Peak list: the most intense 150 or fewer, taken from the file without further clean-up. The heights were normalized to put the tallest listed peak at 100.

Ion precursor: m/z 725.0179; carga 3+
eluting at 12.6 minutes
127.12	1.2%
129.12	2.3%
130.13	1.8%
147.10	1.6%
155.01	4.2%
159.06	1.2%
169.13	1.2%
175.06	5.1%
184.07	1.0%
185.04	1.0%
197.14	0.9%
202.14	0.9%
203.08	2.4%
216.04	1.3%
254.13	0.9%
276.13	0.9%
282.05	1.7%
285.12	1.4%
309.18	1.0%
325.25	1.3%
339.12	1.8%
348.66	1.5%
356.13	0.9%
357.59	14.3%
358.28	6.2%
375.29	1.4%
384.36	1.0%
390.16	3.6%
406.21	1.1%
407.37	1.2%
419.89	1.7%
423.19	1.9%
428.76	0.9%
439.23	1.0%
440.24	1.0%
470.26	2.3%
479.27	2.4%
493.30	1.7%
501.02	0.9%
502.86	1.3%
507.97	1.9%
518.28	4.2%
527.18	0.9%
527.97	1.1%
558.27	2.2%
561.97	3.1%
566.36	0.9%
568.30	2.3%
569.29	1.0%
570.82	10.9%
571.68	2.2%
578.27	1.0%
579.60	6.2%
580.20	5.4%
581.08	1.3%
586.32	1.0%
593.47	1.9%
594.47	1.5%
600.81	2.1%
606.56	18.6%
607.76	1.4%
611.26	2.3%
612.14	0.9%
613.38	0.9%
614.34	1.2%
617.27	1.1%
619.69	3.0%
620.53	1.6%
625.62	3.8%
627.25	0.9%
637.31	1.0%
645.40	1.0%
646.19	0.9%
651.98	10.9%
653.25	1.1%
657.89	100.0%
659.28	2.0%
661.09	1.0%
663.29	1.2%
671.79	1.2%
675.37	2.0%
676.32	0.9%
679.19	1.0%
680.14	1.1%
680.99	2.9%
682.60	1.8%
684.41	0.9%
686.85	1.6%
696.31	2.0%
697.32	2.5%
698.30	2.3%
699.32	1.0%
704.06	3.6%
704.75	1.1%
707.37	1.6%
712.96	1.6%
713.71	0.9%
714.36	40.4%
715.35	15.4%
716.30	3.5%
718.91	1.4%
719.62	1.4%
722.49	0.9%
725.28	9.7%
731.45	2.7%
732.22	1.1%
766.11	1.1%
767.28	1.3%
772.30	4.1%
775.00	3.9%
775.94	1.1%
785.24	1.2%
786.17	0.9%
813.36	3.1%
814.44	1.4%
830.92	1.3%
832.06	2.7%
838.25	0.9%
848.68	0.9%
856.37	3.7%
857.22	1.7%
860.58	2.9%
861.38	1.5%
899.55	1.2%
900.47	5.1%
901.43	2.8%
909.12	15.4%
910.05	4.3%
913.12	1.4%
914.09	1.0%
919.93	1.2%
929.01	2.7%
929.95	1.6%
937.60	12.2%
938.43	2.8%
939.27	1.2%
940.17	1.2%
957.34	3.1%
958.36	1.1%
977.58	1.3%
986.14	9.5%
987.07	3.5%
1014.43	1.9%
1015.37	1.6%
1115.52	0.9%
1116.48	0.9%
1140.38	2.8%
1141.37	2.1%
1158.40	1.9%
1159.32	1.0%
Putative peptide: DSPGPGNSTSSATNSVPVKNEK
Reliability: 0.99
Alternative assignments: none in contention
Molecular formula: C88H145N27O37
Calculated mass: 2172.0295 Da
Precursor mass error: +1.1 ppm
Share of listed intensity explained: 54%
Bonds covered: 13 of 21
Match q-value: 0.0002
From protein: E3 ubiquitin-protein ligase Bre1 (Bre1, Q9VRP9)
Measured neutral mass: 2172.032 Da
Peak annotations: 129.12 y1-18, 175.06 a2, 203.08 b2, 357.59 y6^2, 390.16 y3, 518.28 y4, 558.27 y10^2, 580.20 b13^2, 606.56 y18^3, 651.98 y20-18^3 or y20-17^3, 657.89 y20^3, 714.36 y6, 715.35 y6 M+1, 731.45 y14^2, 775.00 y15^2, 813.36 b9, 814.44 b9 M+1, 832.06 y16^2, 860.58 y17^2, 909.12 y18^2, 937.60 y19^2, 986.14 y20^2

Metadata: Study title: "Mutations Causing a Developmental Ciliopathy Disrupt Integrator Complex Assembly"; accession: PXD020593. The study covers Drosophila melanogaster and Homo sapiens. Enzyme: trypsin. Spectra were acquired on Orbitrap Fusion. Fragment m/z values are accurate only to about 0.5.